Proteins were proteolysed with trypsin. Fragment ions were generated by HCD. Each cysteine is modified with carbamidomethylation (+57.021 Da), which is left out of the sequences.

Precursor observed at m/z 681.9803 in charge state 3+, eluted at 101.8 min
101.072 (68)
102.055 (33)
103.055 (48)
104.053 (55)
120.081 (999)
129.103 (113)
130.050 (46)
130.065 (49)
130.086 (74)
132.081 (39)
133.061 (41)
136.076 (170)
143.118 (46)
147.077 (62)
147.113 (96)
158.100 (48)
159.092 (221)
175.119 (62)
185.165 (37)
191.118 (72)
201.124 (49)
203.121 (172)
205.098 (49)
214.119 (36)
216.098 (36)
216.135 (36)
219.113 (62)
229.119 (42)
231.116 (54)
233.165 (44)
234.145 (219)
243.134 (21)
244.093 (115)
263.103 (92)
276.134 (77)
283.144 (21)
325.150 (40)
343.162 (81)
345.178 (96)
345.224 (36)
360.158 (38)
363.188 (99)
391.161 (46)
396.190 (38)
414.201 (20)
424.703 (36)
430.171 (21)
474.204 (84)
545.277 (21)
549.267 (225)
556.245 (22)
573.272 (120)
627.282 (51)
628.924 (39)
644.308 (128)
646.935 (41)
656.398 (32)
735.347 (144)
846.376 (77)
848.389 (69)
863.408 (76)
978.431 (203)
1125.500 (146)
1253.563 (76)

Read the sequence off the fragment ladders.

At charge 3+, a precursor m/z of 681.9803 gives a neutral mass of 2042.919 Da.

y ions in order from the C-terminus, measured from water plus a proton (19.018):
y1 147.113: +128.095 = K
y2 234.145: +87.032 = S
y3 363.188: +129.043 = E
y4 549.267: +186.079 = W
y5 735.347: +186.080 = W
y6 863.408: +128.061 = Q
y7 978.431: +115.023 = D
y8 1125.500: +147.069 = F
y? 1253.563: +128.063 = a gap, perhaps Q, or A + G
Step from the final y ion to the whole peptide (MH+): 790.36 = residues left unassigned

b series, read from the N-terminus, beginning at a proton (1.007):
b2 231.116: +230.109 = a gap, perhaps E + T, or M + V
b3 360.158: +129.042 = E
b4 474.204: +114.046 = N
b5 573.272: +99.068 = V
b6 644.308: +71.036 = A
b8 848.389: +204.081 = a gap, perhaps F + G

From b 644.308, y 1253.563 and the neutral mass: 147.06 = F
From b 848.389, y 1253.563 and the neutral mass: 57.02 = G
From b 848.389, y 1125.500 and the neutral mass: 71.04 = A

These singly charged ions give only part of the sequence: <gap 230.109>ENVAFGAFDQWWESK.

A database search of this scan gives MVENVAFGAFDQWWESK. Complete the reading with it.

230.109 Da is MV, whose residues add up to 230.109.
The peptide's calculated mass is 2042.920 Da.

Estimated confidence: very strong, 99%
Annotated peaks: y1 at 147.113; y2 at 234.145; y3 at 363.188; y4 at 549.267; y5 at 735.347; y6 at 863.408; y7 at 978.431; y8 at 1125.500; y10 at 1253.563; y10(2+) at 627.282; b2 at 231.116; b3 at 360.158; b4 at 474.204; b5 at 573.272; b6 at 644.308; b8 at 848.389; y1-18 at 129.103; y1-17 at 130.086; y2-18 at 216.135; y3-18 at 345.178; y6-17 at 846.376; b5-17 at 556.245; a2 at 203.121; a5 at 545.277; AF-28 internal at 191.118; VE-28 internal at 201.124; FG internal at 205.098; NV internal at 214.119; EN-28 internal at 216.098; AF internal at 219.113; VE internal at 229.119; EN internal at 244.093; FD internal at 263.103; AFG internal at 276.134; VEN-18 internal at 325.150; VEN internal at 343.162; FDQ internal at 391.161; ENVA internal at 414.201; DQW internal at 430.171; immonium Q at 101.072; immonium E at 102.055; immonium M at 104.053; immonium F at 120.081; immonium W at 159.092